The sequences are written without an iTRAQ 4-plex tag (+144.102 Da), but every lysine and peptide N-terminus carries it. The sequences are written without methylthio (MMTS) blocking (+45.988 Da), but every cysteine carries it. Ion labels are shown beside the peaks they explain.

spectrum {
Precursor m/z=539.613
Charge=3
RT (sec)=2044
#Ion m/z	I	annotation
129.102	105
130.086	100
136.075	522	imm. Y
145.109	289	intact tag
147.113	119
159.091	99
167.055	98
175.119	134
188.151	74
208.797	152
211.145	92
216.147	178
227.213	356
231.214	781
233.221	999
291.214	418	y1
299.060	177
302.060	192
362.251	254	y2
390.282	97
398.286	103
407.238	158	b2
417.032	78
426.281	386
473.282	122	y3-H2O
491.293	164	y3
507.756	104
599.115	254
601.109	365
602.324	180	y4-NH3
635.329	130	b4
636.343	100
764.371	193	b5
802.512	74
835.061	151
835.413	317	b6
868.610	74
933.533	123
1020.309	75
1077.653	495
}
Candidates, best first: {"VYPMEAYQEAK": 0.99}
Formula: C68[13C]6H113N15[15N]2O21S | Calculated monoisotopic mass: 1615.8160 Da | Neutral mass: 1615.817 Da | Stretches of unproven order: V1-Y2, P3-M4, Y7-Q8

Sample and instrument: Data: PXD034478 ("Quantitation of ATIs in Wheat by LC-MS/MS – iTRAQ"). Organisms in this study: Triticum aestivum and Triticum turgidum subsp. durum. Recorded for this sample: material: wholemeal flour (grain); extract: total extractable protein (50% 1-propanol, Tris-HCl, DTT), tryptic peptides; itraq mix: control cultivar (114, 116) and ATI-silenced line (115, 117). The digesting enzyme was trypsin. MS/MS acquired on Q Exactive HF.